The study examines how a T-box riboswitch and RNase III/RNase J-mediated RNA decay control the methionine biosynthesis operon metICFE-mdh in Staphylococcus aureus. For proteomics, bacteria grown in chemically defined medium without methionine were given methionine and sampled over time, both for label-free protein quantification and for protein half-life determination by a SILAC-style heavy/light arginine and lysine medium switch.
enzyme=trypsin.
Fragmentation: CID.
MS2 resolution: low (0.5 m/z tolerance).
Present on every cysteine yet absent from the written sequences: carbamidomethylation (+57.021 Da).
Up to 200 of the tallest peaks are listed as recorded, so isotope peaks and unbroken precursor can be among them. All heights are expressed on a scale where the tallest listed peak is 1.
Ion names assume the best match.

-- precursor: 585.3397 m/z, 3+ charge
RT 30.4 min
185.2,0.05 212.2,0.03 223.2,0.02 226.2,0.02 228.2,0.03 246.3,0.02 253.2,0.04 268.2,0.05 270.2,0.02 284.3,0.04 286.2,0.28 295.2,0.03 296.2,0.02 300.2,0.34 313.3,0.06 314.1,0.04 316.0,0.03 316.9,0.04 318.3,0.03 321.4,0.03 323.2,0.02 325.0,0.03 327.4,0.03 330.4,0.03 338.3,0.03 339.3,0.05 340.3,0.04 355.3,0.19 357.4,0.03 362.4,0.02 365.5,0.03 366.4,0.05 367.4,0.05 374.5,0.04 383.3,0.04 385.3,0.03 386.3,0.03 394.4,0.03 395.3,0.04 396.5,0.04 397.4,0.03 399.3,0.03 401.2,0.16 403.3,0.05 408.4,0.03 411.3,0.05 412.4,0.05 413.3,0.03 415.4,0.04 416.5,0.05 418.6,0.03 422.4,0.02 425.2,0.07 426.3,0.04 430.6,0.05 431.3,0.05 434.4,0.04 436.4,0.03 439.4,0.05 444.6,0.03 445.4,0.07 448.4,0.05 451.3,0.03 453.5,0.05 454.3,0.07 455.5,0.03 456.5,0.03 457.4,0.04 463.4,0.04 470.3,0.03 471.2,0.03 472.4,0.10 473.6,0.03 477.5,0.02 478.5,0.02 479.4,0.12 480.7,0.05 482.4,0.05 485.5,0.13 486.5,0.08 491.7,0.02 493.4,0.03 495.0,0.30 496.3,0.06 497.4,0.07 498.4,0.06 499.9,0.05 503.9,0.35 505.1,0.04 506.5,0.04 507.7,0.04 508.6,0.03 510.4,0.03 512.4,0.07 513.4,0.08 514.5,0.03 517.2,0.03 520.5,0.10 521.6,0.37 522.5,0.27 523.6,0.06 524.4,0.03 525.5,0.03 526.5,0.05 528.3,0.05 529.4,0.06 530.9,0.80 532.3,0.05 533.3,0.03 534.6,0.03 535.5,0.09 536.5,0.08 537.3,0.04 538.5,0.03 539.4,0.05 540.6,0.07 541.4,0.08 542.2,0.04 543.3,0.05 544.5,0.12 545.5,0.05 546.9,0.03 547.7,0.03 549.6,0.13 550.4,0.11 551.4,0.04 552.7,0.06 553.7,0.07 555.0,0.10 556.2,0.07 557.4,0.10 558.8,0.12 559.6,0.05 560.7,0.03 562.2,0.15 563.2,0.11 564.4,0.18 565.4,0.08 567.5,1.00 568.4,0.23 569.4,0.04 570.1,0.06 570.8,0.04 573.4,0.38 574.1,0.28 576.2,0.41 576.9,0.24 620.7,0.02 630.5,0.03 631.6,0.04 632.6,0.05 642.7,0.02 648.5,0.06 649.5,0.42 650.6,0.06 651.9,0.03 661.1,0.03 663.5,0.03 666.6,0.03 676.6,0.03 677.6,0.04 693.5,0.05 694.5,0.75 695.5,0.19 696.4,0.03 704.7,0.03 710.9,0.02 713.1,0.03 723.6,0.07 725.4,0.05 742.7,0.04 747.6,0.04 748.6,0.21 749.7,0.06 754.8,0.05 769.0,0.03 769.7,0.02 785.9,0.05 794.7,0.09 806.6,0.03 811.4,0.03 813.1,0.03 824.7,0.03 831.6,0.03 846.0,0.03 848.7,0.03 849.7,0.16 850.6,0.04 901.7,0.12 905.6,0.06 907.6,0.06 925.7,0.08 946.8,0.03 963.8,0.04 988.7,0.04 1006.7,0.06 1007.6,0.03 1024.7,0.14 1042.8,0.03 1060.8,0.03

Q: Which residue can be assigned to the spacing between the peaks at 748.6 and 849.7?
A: The gap equals 101.1 and corresponds to threonine (T), which has a residue mass of 101.0.

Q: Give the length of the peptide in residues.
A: It has 15 residues.

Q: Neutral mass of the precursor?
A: From (m/z − 1.00728) × 3 we get 1752.997 Da.

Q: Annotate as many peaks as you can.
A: y2 = 321.4, y3 = 434.4, b4 = 479.4, b9-H2O 2+ = 495.0, b9 2+ = 503.9, y4 = 521.6, y9 2+ = 530.9, b10-H2O 2+ = 544.5, y5 = 649.5, y5 isotope = 650.6, b6 = 694.5, b6 isotope = 695.5, y6 = 748.6, y6 isotope = 749.7, y14 2+ = 794.7, y7 = 849.7, y7 isotope = 850.6, b8 = 905.6

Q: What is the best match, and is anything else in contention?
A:
- R[Label:13C(6)15N(4)]QAITNPNTVQSIK[Label:13C(6)15N(2)]R[Label:13C(6)15N(4)] (very strong, 99%)

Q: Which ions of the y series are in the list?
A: y2, y3, y4, y5, y6, y7, y9 and y14.

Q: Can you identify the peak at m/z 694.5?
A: The signal at m/z 694.5 corresponds to b6, namely the first 6 residues (RQAITN), charge 1+.

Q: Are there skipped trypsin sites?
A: No.